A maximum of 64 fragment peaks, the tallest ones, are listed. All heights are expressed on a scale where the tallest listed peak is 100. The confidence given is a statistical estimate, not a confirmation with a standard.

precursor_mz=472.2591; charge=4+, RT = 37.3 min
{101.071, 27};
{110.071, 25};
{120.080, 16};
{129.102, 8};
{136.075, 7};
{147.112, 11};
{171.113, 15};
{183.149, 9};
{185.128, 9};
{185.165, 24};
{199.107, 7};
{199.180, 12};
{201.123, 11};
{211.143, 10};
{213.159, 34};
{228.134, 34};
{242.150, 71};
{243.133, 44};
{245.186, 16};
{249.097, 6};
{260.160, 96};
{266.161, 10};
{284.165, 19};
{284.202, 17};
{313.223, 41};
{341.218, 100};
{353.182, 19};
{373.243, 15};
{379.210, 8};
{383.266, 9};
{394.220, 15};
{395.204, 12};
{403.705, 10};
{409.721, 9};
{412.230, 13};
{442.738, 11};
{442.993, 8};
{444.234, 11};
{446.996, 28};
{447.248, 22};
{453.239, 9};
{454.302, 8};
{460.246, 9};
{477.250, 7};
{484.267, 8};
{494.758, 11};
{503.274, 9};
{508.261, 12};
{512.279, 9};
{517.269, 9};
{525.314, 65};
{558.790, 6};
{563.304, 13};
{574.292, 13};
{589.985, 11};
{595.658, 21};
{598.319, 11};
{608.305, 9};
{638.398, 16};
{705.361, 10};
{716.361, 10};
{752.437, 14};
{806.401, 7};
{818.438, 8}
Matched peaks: 147.11: y1 +K; 412.23: y3 +QH; 525.31: y4 +L; 638.40: y5 +L; 752.44: y6 +N; 484.27: y8 2+ +SQ; 598.32: y10 2+ +DL; 563.30: y14 3+; 595.66: y15 3+ +P; 447.00: y15 4+; 199.11: b2 +TP; 806.40: b7; 403.71: b7 2+; 460.25: b8 2+ +L; 129.10: y1-H2O; 266.16: y2-H2O; 394.22: y3-H2O; 395.20: y3-NH3; 494.76: b9-H2O 2+; 558.79: b10-H2O 2+; 171.11: a2; 341.22: internal-NLL; 379.21: internal-LQH; 477.25: internal-PLEH; 705.36: internal-PLEHLD; 101.07: Q immonium; 110.07: H immonium; 447.25: y15 4+ M+1
Match: TPLEHLDLSQNLLQHK
P(correct): 99%
Alternatives: none close
Chemical formula: C83H136N24O26
Theoretical neutral mass: 1885.0058 Da
Mass error: +0.8 ppm
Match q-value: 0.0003
Measured neutral mass: 1885.007 Da

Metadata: The sample: run type: standard; material: synthetic tryptic peptide pool. The fragmentation method was HCD, and the measurements were made on Orbitrap Fusion ETD. No biological sample was used; the peptides were synthesised.